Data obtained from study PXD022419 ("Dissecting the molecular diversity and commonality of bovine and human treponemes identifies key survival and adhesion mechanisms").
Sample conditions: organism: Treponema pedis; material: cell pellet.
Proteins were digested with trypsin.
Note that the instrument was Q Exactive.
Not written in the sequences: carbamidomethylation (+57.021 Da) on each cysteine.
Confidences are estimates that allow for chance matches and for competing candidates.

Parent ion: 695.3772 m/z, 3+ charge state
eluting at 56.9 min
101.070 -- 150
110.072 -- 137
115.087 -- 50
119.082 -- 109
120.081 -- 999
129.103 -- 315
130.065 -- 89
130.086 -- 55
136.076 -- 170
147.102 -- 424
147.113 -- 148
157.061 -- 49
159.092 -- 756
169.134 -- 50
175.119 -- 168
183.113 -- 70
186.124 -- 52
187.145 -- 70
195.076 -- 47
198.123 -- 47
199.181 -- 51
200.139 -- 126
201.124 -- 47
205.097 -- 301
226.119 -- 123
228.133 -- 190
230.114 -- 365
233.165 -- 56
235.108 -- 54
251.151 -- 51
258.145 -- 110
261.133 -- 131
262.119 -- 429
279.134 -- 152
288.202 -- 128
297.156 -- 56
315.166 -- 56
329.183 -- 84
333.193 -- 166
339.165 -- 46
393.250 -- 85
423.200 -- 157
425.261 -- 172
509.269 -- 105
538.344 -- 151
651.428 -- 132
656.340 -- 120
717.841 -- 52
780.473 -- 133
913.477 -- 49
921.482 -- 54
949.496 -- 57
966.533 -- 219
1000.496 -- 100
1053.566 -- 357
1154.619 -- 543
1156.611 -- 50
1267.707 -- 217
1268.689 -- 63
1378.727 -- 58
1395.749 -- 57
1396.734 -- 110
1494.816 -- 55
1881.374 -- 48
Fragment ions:
  101.070 Q immonium
  110.072 H immonium
  120.081 F immonium
  175.119 y(1)
  183.113 internal-VT-H2O
  200.139 internal-QV-CO
  201.124 internal-VT
  205.097 b(2)
  228.133 internal-QV
  230.114 internal-TQ
  251.151 internal-LH
  258.145 internal-GVT
  262.119 b(3)
  288.202 y(2)
  315.166 internal-GGVT
  329.183 internal-VTQ
  425.261 y(3)
  538.344 y(4)
  651.428 y(5)
  780.473 y(6)
  913.477 b(9)-NH3
  966.533 y(8)
  1053.566 y(9)
  1154.619 y(10)
  1267.707 y(11)
  1378.727 y(12)-NH3
  1395.749 y(12)
  1494.816 y(13)
Interpretation: FGGVTQVQLTSGEELLHLR, probability 99%
Mods: none; Monoisotopic mass: 2083.1062 Da; Precursor error: +1.7 ppm; Share of listed intensity explained: 57%; Bonds covered: 14 of 18; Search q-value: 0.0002; Neutral mass: 2083.110 Da; Residues the ladder does not order: F1-G2, V4-Q6, G12-E13